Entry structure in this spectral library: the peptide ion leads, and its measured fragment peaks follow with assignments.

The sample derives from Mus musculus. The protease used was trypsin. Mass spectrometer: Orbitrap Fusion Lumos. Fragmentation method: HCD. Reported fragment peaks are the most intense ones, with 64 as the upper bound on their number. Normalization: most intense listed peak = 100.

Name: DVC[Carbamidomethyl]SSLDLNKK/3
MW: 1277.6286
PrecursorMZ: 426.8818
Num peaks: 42
102.055 7
110.072 32
120.081 41
127.087 6
129.065 4
129.102 64 y1-H2O+
130.087 5 y1-NH3+
133.043 17 immonium C(cam)
136.076 9
142.086 7
147.113 22 y1+
157.061 6
173.128 5
175.119 19
187.091 4
187.108 100 a2+
196.062 4
199.180 5
201.124 7
203.127 20
215.103 5 b2+
220.074 7
226.118 5
229.117 5
248.070 6
250.118 8
251.150 8
331.098 4
369.727 6
392.653 4
409.743 5
464.190 16
502.334 8 y4+
524.261 5 y9-NH3++
532.774 15 y9++
533.273 16 y9++ 13C
581.557 5
600.382 7
617.359 19 y5+
721.919 5
764.406 8
817.473 7 y7+
Match probability: 0.99

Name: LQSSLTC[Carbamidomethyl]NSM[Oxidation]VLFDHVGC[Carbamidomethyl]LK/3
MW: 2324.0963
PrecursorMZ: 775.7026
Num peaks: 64
101.071 8 immonium Q
104.071 15
110.071 8 immonium H
120.081 9 immonium F
122.081 100
122.090 3 y2-NH3++
129.102 11 y1-H2O+
130.087 2 y1-NH3+
131.118 19
136.076 17
147.113 4 y1+
159.092 9
171.076 3
171.090 2
173.128 3
175.119 8
199.180 2
201.123 3
208.096 2
225.123 12 b2-NH3+
242.149 24 b2+
246.155 6
249.160 2
253.094 3
270.146 3
329.181 3 b3+
339.164 14
359.240 4
371.191 2
452.243 2
470.271 3
477.248 7 y4+
482.896 2
488.237 21 y8++
576.318 4 y5+
613.335 3
674.335 3
701.840 3
702.357 2
709.851 3
711.347 3 y12++
713.371 4 y6+
716.349 3
717.387 2
723.843 2
731.846 3
732.351 3
764.924 2
828.399 8 y7+
845.427 4
848.382 4 y14++
898.907 12 y15++
901.454 2
937.440 3
955.460 3
973.485 2
975.460 12 y8+
1010.469 2
1011.465 3
1042.481 8 y18++
1088.548 10 y9+
1424.747 49
1425.745 60
1846.057 2
Match probability: 0.99

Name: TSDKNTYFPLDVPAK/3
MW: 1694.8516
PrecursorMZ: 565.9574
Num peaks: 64
102.055 4
110.072 6
120.081 100 immonium F
129.102 15 y1-H2O+
130.086 6 y1-NH3+
136.076 75 immonium Y
147.113 10 y1+
159.092 6
159.113 4
169.097 4 PA internal
173.129 4
175.119 7
183.149 6 PL-CO internal
185.128 5
185.165 4
187.108 4
189.086 4 b2+
193.097 48
199.180 13
211.143 5 PL internal
221.092 9
226.118 5
227.139 7
227.175 6
249.123 12
249.160 9
265.119 5 b5-NH3++
277.118 17
315.202 36 y3+
326.170 15 PLD internal
370.221 20 y7++
383.177 3
391.687 14
397.243 5 y4-NH3+
414.270 8 y4+
429.247 9
463.221 6
519.765 8
529.298 11 y5+
599.348 4
601.296 19
636.298 4
642.380 7 y6+
647.299 9 b6+
656.809 7
665.815 12
667.347 5
705.392 4
739.446 27
739.848 5
740.438 12
760.416 4
792.355 5 b7-H2O+
796.395 9
810.362 10 b7+
882.466 3
882.956 4
886.497 4 y8+
925.438 21
925.967 6
969.495 10
969.981 5
1038.519 9
1201.576 4
Match probability: 0.99

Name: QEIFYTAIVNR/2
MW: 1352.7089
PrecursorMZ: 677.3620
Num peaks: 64
101.071 24 a1+
102.055 11 immonium E
110.071 11
120.081 95 immonium F
129.066 10
129.102 19
130.086 5
133.043 5
136.075 28 immonium Y
147.112 12
157.133 7 AI-CO internal
159.091 5
175.118 27 y1+
185.091 5
185.128 11 AI internal
195.077 14
196.062 5
201.123 12
212.102 32
213.086 14
217.081 4
217.136 4
230.113 39 a2+
233.165 7
240.097 70 b2-H2O+
241.081 22 b2-NH3+
242.148 4
258.108 74 b2+
272.135 7 y2-NH3+
283.144 12 FY-CO internal
289.160 13 y2+
308.161 4
311.138 4 FY internal
325.188 4
326.170 13
353.181 37 b3-H2O+
354.164 37 b3-NH3+
371.192 32 b3+
388.229 17 y3+
400.128 11
472.254 5
473.236 4
500.249 13 b4-H2O+
501.235 18 b4-NH3+
501.312 20 y4+
572.353 42 y5+
649.309 5
663.312 4 b5-H2O+
668.356 50 precursor-H2O++
669.349 4
673.403 94 y6+
694.369 6
764.845 5
818.442 4
825.413 6
836.462 100 y7+
846.440 4
849.421 4
965.516 4 y8-H2O+
983.529 91 y8+
985.519 15
1079.589 4 y9-NH3+
1096.612 60 y9+
1226.629 4
Match probability: 0.99

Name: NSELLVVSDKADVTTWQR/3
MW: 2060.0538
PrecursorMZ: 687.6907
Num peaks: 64
101.071 4 immonium Q
102.055 9 immonium E
120.081 100
129.102 48
130.086 10
136.076 17
147.112 15
157.061 7
159.113 18
162.091 10
174.087 16 a2+
175.119 12 y1+
187.108 4
201.124 4
202.082 33 b2+
207.113 32
216.134 7
217.098 7
227.175 8
235.108 23
244.130 4
260.195 10
274.118 37
292.129 20
313.114 8 b3-H2O+
314.098 7 b3-NH3+
330.166 4 SEL internal
331.124 23 b3+
331.160 5 SDK internal
363.202 31
391.198 4
392.180 4
444.207 7 b4+
508.311 9
552.793 6 y9++
590.304 4 y4+
653.822 12 y11++
689.309 8
691.350 11 y5+
703.356 23 y12++
730.352 8
752.893 20 y13++
753.398 22 y13++ 13C
790.417 12 y6+
809.432 15 y14++
827.391 8
834.381 10
834.886 13
836.402 84
865.967 10 y15++
905.442 19 y7+
912.425 4
913.432 4
914.446 25
930.489 4 y16++
930.993 8 y16++ 13C
957.956 14
976.487 17 y8+
979.494 7
1104.572 4 y9+
1164.465 4
1219.581 4
1306.629 11 y11+
1405.700 7 y12+
Match probability: 0.99

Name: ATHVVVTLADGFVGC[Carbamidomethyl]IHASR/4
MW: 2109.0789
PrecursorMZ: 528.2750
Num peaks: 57
110.072 18 immonium H
120.081 100 immonium F
120.089 6
129.102 25
130.086 5
132.690 5
134.120 4
136.076 27
147.113 7
147.378 5
175.119 18 y1+
177.103 20 GF-CO internal
179.912 5
183.148 5
187.072 8 AD internal
187.144 9 TL-CO internal
199.181 7
201.123 6 VT internal
205.097 9 GF internal
215.139 7 TL internal
219.149 6
228.169 5
242.150 7
262.150 8 y2+
292.131 6
310.149 10 b3+
317.426 5
320.122 18 DGF internal
333.188 10 y3+
400.694 41 y7++
409.220 28 b4+
450.227 34 y8++
462.670 9
467.512 5
470.245 23 y4+
485.712 6
486.216 8
494.719 7
495.220 20
508.287 26 b5+
517.713 8
518.208 9
552.271 20 y10++
589.517 5
607.356 21 b6+
609.786 18 y11++
690.392 37 b7-H2O+
708.404 6 b7+
709.405 11
743.353 8 y6+
764.987 8
800.386 63 y7+
801.374 32
899.441 24 y8+
1229.753 6
1385.445 6
1558.131 6
Match probability: 0.99